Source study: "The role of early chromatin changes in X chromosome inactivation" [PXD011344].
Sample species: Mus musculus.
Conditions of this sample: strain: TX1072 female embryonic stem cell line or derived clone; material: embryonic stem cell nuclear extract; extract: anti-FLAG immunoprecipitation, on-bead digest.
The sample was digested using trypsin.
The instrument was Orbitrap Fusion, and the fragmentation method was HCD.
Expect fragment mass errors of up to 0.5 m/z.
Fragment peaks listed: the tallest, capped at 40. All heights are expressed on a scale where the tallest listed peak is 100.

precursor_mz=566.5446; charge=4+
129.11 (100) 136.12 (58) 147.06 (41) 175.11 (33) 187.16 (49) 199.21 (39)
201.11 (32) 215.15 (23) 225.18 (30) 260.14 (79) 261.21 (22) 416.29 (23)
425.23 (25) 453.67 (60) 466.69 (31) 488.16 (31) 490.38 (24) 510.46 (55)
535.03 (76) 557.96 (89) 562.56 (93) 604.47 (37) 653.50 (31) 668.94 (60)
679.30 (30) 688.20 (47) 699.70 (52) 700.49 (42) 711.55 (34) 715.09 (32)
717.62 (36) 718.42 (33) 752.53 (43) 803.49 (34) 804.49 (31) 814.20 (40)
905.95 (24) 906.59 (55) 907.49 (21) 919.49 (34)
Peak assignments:
  129.11 y1-H2O
  147.06 y1
  201.11 a2
  260.14 y2
  425.23 a4
  488.16 y4
  604.47 y17+++
  653.50 y12++
  668.94 b19+++
  679.30 y19+++
  688.20 y6
  717.62 y20+++
  803.49 y7
  814.20 y15++
  905.95 y17++
Assignment: IDSHPSPSHSSTVKDSLIDLK (prob. 0.99)
Formula: C97H159N27O35
Precursor mass error: +0.0 ppm
Bonds covered: 10 of 20
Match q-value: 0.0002
Protein match: THO complex subunit 2 (Thoc2, B1AZI6)
Residues: 1412-1432
Taxon: Mus musculus
Order not shown by the fragments: S3-H4, P5-S6, P7-H9, S10-K14, S16-L17, I18-D19